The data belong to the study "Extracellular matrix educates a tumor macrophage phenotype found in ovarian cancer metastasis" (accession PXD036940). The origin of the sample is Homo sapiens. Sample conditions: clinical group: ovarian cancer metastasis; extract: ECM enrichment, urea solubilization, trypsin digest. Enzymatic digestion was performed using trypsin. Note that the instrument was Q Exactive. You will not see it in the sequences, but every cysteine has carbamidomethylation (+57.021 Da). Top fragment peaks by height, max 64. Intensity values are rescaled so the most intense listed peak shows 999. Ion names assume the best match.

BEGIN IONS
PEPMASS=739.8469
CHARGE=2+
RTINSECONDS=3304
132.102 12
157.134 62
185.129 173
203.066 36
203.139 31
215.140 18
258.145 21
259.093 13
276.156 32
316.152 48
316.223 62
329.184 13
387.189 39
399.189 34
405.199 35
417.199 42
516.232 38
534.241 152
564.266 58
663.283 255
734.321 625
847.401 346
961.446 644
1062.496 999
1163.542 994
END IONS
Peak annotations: 157.13: internal LA-CO, 185.13: internal LA, 203.07: b2+, 215.14: internal LT, 258.15: y2-H2O+, 259.09: internal EE, 276.16: y2+, 316.15: b3+, 329.18: internal TNL, 387.19: y3-H2O+, 399.19: b4-H2O+, 405.20: y3+, 417.20: b4+, 516.23: y4-H2O+, 534.24: y4+, 663.28: y5+, 734.32: y6+, 847.40: y7+, 961.45: y8+, 1062.50: y9+, 1163.54: y10+
ID: SDLTTNLAEEEEK
Reliability: very high
Alternatives: n/a
PTMs: none
Formula: C60H99N15O28
Error: +0.6 ppm
Share of listed intensity explained: 97%
Bonds covered: 10 of 12
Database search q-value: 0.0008
Organism: Homo sapiens
Neutral mass: 1477.679 Da
Residues the ladder does not order: S1-D2, E12-K13